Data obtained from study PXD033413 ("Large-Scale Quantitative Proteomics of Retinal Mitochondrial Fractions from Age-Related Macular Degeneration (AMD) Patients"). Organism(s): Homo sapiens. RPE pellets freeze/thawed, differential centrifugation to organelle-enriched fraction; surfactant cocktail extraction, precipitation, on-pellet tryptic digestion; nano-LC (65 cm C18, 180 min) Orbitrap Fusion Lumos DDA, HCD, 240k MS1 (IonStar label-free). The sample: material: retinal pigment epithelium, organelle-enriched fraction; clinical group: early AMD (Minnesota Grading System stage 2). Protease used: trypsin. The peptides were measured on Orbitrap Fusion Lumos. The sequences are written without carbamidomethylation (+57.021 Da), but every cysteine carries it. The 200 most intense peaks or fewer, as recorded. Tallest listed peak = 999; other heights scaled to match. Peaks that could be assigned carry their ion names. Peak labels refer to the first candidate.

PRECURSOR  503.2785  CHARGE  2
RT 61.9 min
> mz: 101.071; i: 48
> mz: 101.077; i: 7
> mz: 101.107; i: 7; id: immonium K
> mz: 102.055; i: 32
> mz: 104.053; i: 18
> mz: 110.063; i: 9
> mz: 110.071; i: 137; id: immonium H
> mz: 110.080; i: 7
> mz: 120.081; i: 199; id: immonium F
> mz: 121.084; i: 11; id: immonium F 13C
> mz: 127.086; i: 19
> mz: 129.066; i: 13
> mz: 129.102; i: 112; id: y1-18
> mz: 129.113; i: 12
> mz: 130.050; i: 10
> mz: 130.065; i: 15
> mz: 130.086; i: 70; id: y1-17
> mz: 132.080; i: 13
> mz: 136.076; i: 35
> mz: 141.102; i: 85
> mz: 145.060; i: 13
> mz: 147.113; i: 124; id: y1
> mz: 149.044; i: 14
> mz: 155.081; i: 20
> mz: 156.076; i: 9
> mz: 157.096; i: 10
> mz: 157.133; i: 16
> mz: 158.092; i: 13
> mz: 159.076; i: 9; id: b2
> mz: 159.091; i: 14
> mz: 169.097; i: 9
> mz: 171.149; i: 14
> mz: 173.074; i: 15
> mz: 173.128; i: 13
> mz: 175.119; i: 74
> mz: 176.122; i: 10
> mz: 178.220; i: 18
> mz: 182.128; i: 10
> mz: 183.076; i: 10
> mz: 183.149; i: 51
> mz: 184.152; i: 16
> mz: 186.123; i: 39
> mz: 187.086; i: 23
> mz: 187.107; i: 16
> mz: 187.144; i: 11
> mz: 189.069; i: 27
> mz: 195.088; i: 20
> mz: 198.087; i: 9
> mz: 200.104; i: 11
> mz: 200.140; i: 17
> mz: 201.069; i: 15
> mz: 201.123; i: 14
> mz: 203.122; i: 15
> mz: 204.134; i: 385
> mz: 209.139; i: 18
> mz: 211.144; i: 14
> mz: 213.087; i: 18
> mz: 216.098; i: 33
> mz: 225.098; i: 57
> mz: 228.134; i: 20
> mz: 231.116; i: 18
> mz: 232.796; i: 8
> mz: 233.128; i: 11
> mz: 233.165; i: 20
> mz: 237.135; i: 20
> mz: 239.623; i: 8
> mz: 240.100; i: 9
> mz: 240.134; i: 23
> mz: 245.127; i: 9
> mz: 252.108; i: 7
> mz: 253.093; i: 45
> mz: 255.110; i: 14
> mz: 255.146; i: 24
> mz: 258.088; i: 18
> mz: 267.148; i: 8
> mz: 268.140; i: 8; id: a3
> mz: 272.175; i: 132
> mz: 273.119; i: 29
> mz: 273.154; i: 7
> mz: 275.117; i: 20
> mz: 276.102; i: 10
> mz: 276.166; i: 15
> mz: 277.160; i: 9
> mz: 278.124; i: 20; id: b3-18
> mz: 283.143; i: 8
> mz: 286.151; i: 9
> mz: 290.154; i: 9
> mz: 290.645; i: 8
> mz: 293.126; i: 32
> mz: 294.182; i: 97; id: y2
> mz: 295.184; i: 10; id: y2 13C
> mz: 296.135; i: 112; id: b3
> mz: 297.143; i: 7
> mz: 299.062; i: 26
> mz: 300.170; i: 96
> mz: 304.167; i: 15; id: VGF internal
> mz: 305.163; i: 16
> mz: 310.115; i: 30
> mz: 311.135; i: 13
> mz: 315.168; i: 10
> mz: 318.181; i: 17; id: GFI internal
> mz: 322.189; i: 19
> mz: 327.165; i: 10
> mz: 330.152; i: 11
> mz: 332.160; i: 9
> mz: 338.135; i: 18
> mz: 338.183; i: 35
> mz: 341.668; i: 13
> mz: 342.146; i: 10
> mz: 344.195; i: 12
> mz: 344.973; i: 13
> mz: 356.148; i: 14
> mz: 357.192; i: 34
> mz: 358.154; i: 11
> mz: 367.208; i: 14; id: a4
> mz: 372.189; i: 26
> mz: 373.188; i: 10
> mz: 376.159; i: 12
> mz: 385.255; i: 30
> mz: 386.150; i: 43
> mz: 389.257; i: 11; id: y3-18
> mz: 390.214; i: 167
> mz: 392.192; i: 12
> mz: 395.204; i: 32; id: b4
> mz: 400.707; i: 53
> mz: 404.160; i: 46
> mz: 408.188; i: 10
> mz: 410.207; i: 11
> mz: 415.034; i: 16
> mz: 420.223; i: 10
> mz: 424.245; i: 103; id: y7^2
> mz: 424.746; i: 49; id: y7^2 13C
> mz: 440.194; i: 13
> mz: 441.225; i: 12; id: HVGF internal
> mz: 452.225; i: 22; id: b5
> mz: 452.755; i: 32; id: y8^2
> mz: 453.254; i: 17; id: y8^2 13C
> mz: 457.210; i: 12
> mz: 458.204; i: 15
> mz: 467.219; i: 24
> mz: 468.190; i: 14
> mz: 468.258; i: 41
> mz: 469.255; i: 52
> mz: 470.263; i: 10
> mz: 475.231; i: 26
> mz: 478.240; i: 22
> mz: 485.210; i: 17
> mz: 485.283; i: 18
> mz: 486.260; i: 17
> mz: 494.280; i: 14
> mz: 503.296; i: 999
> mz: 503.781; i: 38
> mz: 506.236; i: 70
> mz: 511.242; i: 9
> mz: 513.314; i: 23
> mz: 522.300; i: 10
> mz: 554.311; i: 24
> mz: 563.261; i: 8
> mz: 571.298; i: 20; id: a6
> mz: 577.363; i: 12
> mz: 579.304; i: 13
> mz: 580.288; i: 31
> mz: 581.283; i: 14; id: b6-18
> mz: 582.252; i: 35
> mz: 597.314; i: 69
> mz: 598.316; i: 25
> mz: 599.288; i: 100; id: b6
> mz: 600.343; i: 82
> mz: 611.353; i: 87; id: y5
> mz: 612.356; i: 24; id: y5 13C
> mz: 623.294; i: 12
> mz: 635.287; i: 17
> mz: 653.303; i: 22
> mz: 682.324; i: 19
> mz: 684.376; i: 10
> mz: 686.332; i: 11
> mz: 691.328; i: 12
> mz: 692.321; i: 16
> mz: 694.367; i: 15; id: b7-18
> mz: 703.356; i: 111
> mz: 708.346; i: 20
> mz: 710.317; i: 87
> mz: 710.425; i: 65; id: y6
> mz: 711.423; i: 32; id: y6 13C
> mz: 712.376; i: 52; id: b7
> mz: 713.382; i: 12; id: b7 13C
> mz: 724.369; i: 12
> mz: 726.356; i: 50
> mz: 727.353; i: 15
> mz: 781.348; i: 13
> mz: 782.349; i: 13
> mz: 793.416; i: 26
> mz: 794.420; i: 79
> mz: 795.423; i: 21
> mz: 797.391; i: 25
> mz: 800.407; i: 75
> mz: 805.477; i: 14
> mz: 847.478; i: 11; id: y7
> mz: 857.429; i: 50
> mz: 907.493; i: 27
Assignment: TGHVGFIFK
Probability correct: 0.99
Monoisotopic mass: 1004.5444 Da; Error: -1.9 ppm; Intensity explained: 24%; Species: Homo sapiens; Precursor neutral mass: 1004.542 Da; Cleavage: one end was not made by the enzyme; Residues whose order the peaks leave open: none